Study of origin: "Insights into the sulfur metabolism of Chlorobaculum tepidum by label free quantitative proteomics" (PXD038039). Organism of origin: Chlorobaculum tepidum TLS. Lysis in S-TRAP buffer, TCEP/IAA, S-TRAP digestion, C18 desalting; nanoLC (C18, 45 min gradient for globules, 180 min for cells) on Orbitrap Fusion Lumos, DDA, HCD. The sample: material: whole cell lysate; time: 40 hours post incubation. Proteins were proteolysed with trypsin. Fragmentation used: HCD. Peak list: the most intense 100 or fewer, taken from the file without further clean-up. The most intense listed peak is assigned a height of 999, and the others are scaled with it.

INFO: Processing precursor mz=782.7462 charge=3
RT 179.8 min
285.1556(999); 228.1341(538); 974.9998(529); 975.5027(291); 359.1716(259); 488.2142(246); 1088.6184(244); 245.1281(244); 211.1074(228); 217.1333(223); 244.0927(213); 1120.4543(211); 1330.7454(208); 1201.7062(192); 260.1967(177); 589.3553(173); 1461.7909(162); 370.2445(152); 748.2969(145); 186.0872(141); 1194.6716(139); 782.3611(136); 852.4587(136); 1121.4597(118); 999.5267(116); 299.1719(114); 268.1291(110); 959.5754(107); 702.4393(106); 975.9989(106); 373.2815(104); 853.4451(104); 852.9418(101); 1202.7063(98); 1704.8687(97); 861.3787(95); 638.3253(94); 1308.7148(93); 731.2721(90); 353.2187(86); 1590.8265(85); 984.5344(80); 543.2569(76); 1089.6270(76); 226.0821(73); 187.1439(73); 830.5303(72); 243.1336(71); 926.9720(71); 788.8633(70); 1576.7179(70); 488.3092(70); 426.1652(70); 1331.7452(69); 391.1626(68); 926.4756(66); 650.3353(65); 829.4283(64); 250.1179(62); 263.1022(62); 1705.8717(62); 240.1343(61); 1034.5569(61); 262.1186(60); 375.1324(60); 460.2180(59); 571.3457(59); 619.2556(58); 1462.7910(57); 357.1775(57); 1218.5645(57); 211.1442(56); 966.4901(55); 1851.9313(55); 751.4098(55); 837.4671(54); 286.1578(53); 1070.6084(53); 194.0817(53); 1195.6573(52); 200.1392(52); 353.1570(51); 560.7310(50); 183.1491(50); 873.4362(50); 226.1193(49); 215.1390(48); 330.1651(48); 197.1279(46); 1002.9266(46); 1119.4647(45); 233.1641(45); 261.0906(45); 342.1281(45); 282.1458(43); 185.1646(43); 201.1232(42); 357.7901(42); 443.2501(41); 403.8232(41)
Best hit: VQGLPFNEMEIEEKITDILK
How sure: firm, 99%
Calculated mass: 2345.2188 Da; Mass error: -0.9 ppm; Bond coverage: 17 of 19; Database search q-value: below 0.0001; Protein match: Alpha oxoglutarate ferredoxin oxidoreductase, alpha subunit (CT0163, Q8KG07); Position in protein: 606-625; Organism: Chlorobaculum tepidum; Observed mass: 2345.217 Da; Stretches of unproven order: V1-Q2, L19-K20
Fragment annotation:
ion	m/z
y2	260.1967
y3	373.2815
y3^2+	187.1439
y4	488.3092
y5	589.3553
y6	702.4393
y7	830.5303
y8	959.5754
y9	1088.6184
y10	1201.7062
y11	1330.7454
y12	1461.7909
y13	1590.8265
y14	1704.8687
y14^2+	852.9418
y15	1851.9313
y15^2+	926.4756
y16^2+	974.9998
b2	228.1341
b3	285.1556
y5-H2O	571.3457
y9-H2O	1070.6084
y16-NH3^2+	966.4901
b2-NH3	211.1074
b3-NH3	268.1291
a2	200.1392
internal LP-CO	183.1491
internal QG	186.0872
internal IT-H2O	197.1279
internal LP	211.1442
internal IT	215.1390
internal PF-CO	217.1333
internal NE-H2O	226.0821
internal EI	243.1336
internal NE	244.0927
internal PF	245.1281
internal EM	261.0906
internal FN	262.1186
internal QGL	299.1719
internal ITD	330.1651
internal PFN	359.1716
internal NEM	375.1324
internal FNE	391.1626
internal ITDI	443.2501
internal PFNE	488.2142
internal PFNEM	619.2556
internal PFNEME	748.2969
b3 isotope	286.1578
y14^2+ isotope	853.4451
y15^2+ isotope	926.9720
y16^2+ isotope	975.5027
y16^2+ 2nd isotope	975.9989
y9 isotope	1089.6270
y10 isotope	1202.7063
y11 isotope	1331.7452
y12 isotope	1462.7910
y14 isotope	1705.8717
Another precursor seems to contribute: QEREEEFGDLLFTIVNYSR, 3+, precursor 782.38. Ions: y5 638.3253, y6 751.4098, y7 852.4587, y8 999.5267, b9 1120.4543